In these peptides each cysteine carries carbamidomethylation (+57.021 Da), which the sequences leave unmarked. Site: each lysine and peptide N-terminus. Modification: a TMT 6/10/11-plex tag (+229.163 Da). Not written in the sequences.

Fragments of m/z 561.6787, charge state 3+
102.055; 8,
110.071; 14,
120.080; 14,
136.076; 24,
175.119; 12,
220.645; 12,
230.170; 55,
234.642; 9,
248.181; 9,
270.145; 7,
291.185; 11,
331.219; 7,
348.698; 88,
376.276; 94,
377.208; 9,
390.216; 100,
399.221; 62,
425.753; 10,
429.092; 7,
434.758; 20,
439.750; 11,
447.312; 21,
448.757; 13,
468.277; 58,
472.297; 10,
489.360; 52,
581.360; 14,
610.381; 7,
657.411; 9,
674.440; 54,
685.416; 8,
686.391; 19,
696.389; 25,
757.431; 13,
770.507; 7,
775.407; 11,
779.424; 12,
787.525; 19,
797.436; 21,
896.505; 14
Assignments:
- 376.28: y1 +K
- 489.36: y2 +L
- 674.44: y4 +NA
- 787.53: y5 +I
- 331.22: b1 +T
- 468.28: b2 +H
- 234.64: b2++
- 581.36: b3 +I
- 291.19: b3++
- 696.39: b4 +D
- 348.70: b4++
- 797.44: b5 +T
- 399.22: b5++
- 896.51: b6 +V
- 448.76: b6++
- 657.41: y4-NH3
- 779.42: b5-H2O
- 390.22: b5-H2O++
- 439.75: b6-H2O++
- 110.07: H immonium
- 230.17: tag ion
Best candidate: THIDTVINALK, probability 99%
Chemical formula: C70[13C]8H133N17[15N]2O21 | Theoretical neutral mass: 1682.0133 Da | Precursor error: +0.6 ppm | Explained intensity: 76% | Bond coverage: 9 of 10 | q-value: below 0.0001 | Protein match: AP-2 complex subunit alpha (Ap2a1, A0A8I6A4J2) | Position in protein: 403-413 | Order not fixed by the main ion series: N8-A9

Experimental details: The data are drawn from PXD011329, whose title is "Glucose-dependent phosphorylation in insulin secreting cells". organism=Rattus norvegicus. Protein digestion was performed with trypsin. Instrument for these spectra: LTQ Orbitrap Elite.